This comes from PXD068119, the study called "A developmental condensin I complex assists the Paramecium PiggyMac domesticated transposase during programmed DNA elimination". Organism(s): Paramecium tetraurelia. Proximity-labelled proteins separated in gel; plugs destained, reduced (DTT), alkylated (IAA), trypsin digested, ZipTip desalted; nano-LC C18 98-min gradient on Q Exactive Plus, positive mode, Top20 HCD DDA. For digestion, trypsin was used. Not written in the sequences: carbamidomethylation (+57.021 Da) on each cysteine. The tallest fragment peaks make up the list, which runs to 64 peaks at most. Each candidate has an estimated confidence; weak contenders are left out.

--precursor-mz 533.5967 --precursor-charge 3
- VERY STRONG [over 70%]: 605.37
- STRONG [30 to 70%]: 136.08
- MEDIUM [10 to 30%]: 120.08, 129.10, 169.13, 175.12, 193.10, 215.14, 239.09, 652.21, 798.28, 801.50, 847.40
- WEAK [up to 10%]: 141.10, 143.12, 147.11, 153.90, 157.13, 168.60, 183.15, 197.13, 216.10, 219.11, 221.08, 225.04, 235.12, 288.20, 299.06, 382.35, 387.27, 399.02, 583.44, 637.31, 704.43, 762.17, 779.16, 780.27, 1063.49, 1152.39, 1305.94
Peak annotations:
175.12	y1
288.20	y2
387.27	y3
605.37	y5
704.43	y6
801.50	y7
798.28	b6
652.21	b5-H2O
780.27	b6-H2O
169.13	int. PV-CO
197.13	int. PV
219.11	int. AF
120.08	Imm-F
Leading candidate: ECHENQPVAFVIR
P(correct): 99%
Not ruled out: -
PTMs: only the fixed ones
Formula: C69H107N21O21S
Calculated monoisotopic mass: 1597.7671 Da
Error: +0.7 ppm
Share of listed intensity explained: 46%
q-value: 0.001
Protein match: MORN repeat protein (GSPATT00016399001, A0DEV6)
Residues: 9-21
Order not fixed by the main ion series: E1-Q6, A9-F10